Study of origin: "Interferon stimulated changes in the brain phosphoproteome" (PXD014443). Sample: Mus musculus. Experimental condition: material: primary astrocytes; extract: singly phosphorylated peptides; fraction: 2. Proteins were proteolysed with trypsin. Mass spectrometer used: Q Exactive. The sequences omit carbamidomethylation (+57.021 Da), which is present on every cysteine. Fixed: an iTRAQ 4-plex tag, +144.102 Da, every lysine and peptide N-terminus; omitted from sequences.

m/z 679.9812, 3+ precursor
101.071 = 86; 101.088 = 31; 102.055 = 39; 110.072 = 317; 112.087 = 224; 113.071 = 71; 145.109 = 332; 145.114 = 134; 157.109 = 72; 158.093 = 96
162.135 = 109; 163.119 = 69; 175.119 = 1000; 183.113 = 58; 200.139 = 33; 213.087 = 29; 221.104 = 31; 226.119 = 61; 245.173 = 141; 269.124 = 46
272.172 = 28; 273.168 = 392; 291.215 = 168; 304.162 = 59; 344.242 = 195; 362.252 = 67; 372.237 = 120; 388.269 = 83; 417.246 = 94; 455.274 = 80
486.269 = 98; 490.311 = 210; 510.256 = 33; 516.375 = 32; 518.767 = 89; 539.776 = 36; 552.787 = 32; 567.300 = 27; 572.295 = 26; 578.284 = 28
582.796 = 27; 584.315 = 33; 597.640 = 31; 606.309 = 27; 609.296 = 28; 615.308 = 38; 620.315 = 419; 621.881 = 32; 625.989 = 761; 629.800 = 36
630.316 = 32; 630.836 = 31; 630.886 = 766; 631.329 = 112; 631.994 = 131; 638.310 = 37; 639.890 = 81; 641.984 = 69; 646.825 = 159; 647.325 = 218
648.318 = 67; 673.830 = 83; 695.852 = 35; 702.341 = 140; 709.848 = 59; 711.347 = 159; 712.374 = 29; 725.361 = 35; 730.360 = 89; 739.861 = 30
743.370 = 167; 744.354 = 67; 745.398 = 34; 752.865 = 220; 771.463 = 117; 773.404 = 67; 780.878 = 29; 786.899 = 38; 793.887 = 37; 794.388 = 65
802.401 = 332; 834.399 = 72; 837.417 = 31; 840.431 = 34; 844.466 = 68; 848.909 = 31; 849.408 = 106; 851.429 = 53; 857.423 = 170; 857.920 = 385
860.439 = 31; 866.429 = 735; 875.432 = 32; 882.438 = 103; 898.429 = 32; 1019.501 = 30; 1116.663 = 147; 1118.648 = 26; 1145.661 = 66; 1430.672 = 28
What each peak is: {"y1 +R": 175.119, "y2 +E": 304.162, "y3 +L": 417.246, "b1 +Q": 273.168, "b2 +V": 372.237, "b4 +M(ox)E": 648.318, "y1-H2O": 157.109, "y1-NH3": 158.093, "y4-H3PO4": 486.269, "y5-H3PO4": 615.308, "y6-H3PO4": 743.370, "y8-H3PO4^2": 518.767, "y9-H3PO4^2": 582.796, "y10-H3PO4^2": 646.825, "y11-H3PO4^2": 711.347, "y13-H3PO4^2": 834.399, "b3-CH4SO": 455.274, "b4-CH4SO": 584.315, "b5-CH4SO": 712.374, "b6-CH4SO": 840.431, "a1": 245.173, "a2": 344.242, "p-H3PO4^3": 647.325, "imm. Q": 101.071, "imm. E": 102.055, "imm. H": 110.072, "imm. R-NH3": 112.087, "whole tag": 145.109}
Best candidate: QVM(ox)EQQHRQES(ph)LER
How sure: near certain, 99%
Not ruled out: n/a
Molecular formula: C76[13C]3H133N27[15N]O31PS; Calculated monoisotopic mass: 2036.9221 Da; Precursor error: -0.2 ppm; Protein: Ena/VASP-like protein (Evl, P70429); Protein positions: 140-153; Species: Mus musculus; Order taken from the database: M3-E4, Q5-S11